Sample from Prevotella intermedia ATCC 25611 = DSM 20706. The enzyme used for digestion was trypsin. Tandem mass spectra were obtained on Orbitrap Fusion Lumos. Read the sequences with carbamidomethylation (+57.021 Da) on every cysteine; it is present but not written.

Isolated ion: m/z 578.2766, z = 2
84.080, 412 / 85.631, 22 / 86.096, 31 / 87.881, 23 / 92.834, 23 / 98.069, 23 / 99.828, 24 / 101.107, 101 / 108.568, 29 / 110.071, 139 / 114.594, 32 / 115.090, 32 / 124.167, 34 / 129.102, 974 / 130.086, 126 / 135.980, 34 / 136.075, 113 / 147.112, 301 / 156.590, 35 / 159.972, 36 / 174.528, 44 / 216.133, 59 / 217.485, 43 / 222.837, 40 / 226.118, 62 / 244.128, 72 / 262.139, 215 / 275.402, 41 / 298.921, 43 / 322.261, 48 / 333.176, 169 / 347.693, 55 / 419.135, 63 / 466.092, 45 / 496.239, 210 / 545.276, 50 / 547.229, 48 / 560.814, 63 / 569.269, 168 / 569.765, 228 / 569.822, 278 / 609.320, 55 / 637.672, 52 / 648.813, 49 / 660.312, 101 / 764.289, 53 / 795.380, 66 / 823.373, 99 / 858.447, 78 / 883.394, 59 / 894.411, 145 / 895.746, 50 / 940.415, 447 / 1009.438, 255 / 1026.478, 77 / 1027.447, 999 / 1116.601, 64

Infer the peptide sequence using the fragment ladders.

The neutral mass calculated from the precursor m/z 578.2766 and charge 2+ is 1154.539 Da.

Here is the y series, read from the C-terminus and starting from water plus a proton (19.018):
y1 147.112: +128.094 = K
y2 262.139: +115.027 = D
y3 333.176: +71.037 = A
y4 496.239: +163.063 = Y
y5 609.320: +113.081 = L/I
y? 883.394: +274.074 = a mass that would fit C(+57.02) + N
y? 940.415: +57.021 = G
y? 1027.447: +87.032 = S
Remainder from the last y ion to MH+: 128.10 = K

b series from the N-terminal end, starting value H+ (1.007):
b2 216.133: +215.126 = a mass that would fit K + S
b? 547.229: +331.096 = a gap that this step does not resolve
b? 660.312: +113.083 = L/I
b? 823.373: +163.061 = Y
b? 894.411: +71.038 = A
b? 1009.438: +115.027 = D
The gap from the last b ion to the whole peptide (MH+, less water) is 128.10, which corresponds to K

Partial sequence: KSG[274.074 Da]LYADK. Read L as L or I.

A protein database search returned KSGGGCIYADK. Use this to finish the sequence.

274.074 = GGC[+57.0215] (calculated 274.074)
The peptide's calculated mass is 1154.539 Da.

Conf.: confident
Annotated peaks: y1 +K (147.11) | y2 +D (262.14) | y3 +A (333.18) | y4 +Y (496.24) | y5 +I (609.32) | y8 +GGC (883.39) | y9 +G (940.42) | y10 +S (1027.45) | b2 +KS (216.13) | b6 (547.23) | b7 +I (660.31) | b8 +Y (823.37) | b9 +A (894.41) | b10 +D (1009.44) | y1-H2O (129.10) | y1-NH3 (130.09) | y2-H2O (244.13) | a1 (101.11) | a8 (795.38) | p-H2O^2+ (569.27) | p-NH3^2+ (569.77) | Imm-K-NH3 (84.08) | Imm-L/I (86.10) | Imm-Y (136.08)